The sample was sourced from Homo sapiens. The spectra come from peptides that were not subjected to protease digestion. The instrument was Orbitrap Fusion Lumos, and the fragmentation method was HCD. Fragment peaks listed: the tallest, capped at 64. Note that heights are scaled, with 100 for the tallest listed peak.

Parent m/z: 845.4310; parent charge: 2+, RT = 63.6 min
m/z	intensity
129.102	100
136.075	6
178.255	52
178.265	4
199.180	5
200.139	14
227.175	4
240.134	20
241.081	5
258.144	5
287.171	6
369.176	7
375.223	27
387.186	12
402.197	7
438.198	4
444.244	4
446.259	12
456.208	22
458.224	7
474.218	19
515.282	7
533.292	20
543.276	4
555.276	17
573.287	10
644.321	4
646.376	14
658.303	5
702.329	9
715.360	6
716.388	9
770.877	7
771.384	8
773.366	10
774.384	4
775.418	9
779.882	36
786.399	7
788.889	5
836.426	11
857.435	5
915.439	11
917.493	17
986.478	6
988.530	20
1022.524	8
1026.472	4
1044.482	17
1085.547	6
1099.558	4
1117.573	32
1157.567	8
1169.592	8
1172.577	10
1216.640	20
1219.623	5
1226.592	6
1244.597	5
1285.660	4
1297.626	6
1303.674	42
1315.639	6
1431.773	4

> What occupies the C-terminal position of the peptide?
Leucine or isoleucine, L/I.

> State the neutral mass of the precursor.
Evaluating 2 × (m/z − 1.00728) gives 1688.847 Da.

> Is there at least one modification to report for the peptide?
Yes, the peptide has acetylation on the N-terminus.

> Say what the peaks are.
{"y13": 1303.674, "b15++": 779.882, "y11": 1117.573, "y3": 375.223, "b4-H2O": 456.208, "y12": 1216.640, "EK-H2O internal": 240.134, "y5": 533.292, "y10": 988.530, "b4": 474.218, "b10": 1044.482, "y9": 917.493, "b5-H2O": 555.276, "y6": 646.376, "AK internal": 200.139, "y4": 446.259, "b3": 387.186, "precursor-H2O++": 836.426, "b9": 915.439, "b7": 773.366, "b5": 573.287, "y7": 775.418, "b6": 702.329, "y14++": 716.388, "b11": 1157.567, "b15-H2O++ 13C": 771.384, "y5-H2O": 515.282, "b15-H2O++": 770.877, "b9++": 458.224, "b3-H2O": 369.176, "SAKD internal": 402.197, "SAK internal": 287.171, "b13-H2O": 1297.626, "b12-H2O": 1226.592, "b13": 1315.639, "b12": 1244.597, "b2-H2O": 241.081, "EK internal": 258.144, "y14": 1431.773, "y11-H2O": 1099.558, "EKSV internal": 444.244, "b10-H2O": 1026.472, "y13-H2O": 1285.660}

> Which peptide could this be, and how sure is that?
(ac)-SEKSVEAAAELSAKDL, almost certain, 99%

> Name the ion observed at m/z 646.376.
At m/z 646.376: y6, corresponding to the last 6 residues (LSAKDL), charge 1+.

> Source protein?
Parathymosin (PTMS, P20962), residues 2 to 17.